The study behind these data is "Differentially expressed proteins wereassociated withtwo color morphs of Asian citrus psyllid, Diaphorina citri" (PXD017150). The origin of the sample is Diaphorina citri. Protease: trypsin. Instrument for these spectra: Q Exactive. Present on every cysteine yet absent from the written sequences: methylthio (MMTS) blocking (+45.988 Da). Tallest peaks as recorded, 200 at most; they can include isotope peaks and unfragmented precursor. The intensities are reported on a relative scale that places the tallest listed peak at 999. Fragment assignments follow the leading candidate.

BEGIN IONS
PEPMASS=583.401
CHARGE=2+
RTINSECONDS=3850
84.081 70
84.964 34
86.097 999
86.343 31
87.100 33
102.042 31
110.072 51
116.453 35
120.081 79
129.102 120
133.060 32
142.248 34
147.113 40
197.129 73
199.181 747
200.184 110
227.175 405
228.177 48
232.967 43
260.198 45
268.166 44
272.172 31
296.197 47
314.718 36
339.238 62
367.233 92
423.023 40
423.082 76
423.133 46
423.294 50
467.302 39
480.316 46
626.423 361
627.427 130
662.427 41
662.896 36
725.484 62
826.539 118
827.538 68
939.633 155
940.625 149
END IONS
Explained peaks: y1 +K at 147.113 | y2 +L at 260.198 | y6 at 626.423 | y7 +V at 725.484 | y8 +T at 826.539 | y9 +I at 939.633 | b2 +II at 227.175 | y1-H2O at 129.102 | b4-H2O at 423.294 | a2 at 199.181 | internal-VP at 197.129 | internal-PLG at 268.166 | internal-VPLG at 367.233 | internal-PLGVL at 480.316 | imm K-NH3 at 84.081 | imm L/I at 86.097 | imm L/I 13C at 87.100 | a2 13C at 200.184 | b2 13C at 228.177 | y6 13C at 627.427 | y8 13C at 827.538
Candidate sequences:
#1 IIITVPLGVLK (firm, 99%)
Chemical formula: C57H104N12O13; Calculated monoisotopic mass: 1164.7846 Da; Matched intensity: 80%; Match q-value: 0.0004; Protein: Uncharacterized protein LOC103511713 (LOC103511713, A0A3Q0IYB8); Location: 306-316; Protein's organism: Diaphorina citri; Measured neutral mass: 1164.787 Da; Order taken from the database: P6-V9